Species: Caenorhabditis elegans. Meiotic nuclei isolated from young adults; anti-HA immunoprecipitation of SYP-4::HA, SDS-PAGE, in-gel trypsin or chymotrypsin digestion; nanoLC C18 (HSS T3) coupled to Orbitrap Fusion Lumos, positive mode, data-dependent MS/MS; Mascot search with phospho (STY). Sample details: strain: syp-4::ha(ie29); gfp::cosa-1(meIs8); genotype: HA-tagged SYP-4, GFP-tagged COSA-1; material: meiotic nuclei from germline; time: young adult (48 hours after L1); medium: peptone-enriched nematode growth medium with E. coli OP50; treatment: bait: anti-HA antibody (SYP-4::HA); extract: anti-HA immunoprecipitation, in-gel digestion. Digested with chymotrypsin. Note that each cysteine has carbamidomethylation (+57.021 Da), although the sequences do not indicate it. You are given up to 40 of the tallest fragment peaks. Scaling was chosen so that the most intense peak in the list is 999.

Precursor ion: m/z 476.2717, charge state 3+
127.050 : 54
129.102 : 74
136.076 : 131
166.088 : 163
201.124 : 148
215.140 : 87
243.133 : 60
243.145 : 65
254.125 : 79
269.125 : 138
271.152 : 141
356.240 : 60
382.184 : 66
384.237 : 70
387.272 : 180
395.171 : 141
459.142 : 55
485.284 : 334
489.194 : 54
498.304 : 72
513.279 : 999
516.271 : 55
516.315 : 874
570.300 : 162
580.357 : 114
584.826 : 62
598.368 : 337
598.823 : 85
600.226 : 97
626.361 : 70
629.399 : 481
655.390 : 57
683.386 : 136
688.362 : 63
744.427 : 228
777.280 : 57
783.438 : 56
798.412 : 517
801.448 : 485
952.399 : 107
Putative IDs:
1. GGRLEIGDIERVL, probability 99%
Modifications: none | Molecular formula: C61H107N19O20 | Calculated monoisotopic mass: 1425.7940 Da | Error: -0.5 ppm | Intensity explained: 75% | Cleavages seen: 9 of 12 | Taxon: Caenorhabditis elegans | Measured neutral mass: 1425.793 Da
Identified fragments:
* 215.140 = int(LE-CO)
* 243.133 = int(LE)
* 254.125 = b3-NH3
* 271.152 = b3
* 356.240 = a4
* 384.237 = b4
* 387.272 = y3
* 485.284 = a5
* 498.304 = y4-H2O
* 513.279 = b5
* 516.315 = y4
* 598.368 = a6
* 598.823 = b11++
* 626.361 = b6
* 629.399 = y5
* 655.390 = a7
* 683.386 = b7
* 744.427 = y6
* 783.438 = y7-H2O
* 798.412 = b8
* 801.448 = y7